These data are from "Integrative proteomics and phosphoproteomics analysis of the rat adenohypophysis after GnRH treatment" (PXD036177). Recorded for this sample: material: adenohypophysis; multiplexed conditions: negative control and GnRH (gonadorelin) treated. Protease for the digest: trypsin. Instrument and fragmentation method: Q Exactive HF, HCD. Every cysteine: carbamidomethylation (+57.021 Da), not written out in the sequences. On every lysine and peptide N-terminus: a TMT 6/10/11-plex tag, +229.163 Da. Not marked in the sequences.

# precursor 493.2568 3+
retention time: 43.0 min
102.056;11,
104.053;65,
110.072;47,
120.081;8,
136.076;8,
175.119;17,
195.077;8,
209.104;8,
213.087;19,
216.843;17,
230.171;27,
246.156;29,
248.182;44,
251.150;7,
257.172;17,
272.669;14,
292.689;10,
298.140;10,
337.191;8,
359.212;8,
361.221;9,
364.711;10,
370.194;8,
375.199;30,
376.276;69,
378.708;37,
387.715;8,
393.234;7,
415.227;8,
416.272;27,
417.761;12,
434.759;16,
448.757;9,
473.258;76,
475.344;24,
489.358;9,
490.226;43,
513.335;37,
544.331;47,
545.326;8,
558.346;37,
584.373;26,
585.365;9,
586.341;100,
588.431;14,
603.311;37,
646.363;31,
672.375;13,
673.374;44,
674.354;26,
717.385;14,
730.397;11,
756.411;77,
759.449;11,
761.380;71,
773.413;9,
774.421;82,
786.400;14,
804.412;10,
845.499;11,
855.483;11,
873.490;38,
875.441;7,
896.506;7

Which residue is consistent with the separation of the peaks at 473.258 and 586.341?
Here the gap is 113.083, a match for leucine or isoleucine (L/I) with its residue mass of 113.084.

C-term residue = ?
R, arginine.

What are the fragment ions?
y(1) +R at 175.119, y(2) +A at 246.156, y(3) +E at 375.199, y(4) +D at 490.226, y(5) +L at 603.311, y(6) +A at 674.354, y(7) +S at 761.380, b(1) +E at 359.212, b(2) +N at 473.258, b(3) +L at 586.341, b(4) +M at 717.385, b(5) +S at 804.412, b(5)-H2O at 786.400, a(3) at 558.346, Imm-E at 102.056, Imm-M at 104.053, whole tag at 230.171

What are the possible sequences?
ENLMSALDEAR
Match confidence: 99%

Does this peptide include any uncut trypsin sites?
The peptide contains none.

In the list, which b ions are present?
b1, b2, b3, b4 and b5.

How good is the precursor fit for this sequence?
With a calculated m/z of 493.2555, the error comes to +2.7 ppm.